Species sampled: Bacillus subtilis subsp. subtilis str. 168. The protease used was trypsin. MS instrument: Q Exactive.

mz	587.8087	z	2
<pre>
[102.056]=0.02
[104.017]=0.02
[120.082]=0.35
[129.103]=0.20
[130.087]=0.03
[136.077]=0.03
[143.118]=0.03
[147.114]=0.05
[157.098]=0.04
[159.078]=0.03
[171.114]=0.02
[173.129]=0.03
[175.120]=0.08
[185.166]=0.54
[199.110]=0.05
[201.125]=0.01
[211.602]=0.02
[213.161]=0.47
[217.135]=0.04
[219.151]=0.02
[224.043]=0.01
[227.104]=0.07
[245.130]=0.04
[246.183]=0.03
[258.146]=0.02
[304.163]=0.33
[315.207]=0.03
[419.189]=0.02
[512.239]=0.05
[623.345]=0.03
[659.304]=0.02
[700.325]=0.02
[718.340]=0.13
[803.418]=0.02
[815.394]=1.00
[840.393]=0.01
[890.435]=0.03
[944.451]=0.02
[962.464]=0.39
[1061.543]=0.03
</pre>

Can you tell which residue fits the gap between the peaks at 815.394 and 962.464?
That is a gap of 147.070, so it matches phenylalanine (F) (residue mass 147.068).

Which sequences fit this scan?
IVFPEGLDER (prob. 0.99)

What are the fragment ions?
102.056 -> E immonium | 120.082 -> F immonium | 143.118 -> GL-CO internal | 171.114 -> GL internal | 175.120 -> y1 | 185.166 -> a2 | 199.110 -> PE-CO internal | 213.161 -> b2 | 217.135 -> FP-CO internal | 227.104 -> PE internal | 245.130 -> FP internal | 304.163 -> y2 | 419.189 -> y3 | 512.239 -> PEGLD internal | 700.325 -> y6-H2O | 718.340 -> y6 | 815.394 -> y7 | 944.451 -> y8-H2O | 962.464 -> y8

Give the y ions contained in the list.
y1, y2, y3, y6, y7 and y8.

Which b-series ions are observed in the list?
b2.

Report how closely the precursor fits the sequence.
The m/z should be 587.8088 in theory, so the error is -0.1 ppm.

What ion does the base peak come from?
The m/z 815.394 peak is y7, meaning the last 7 residues (PEGLDER), charge 1+.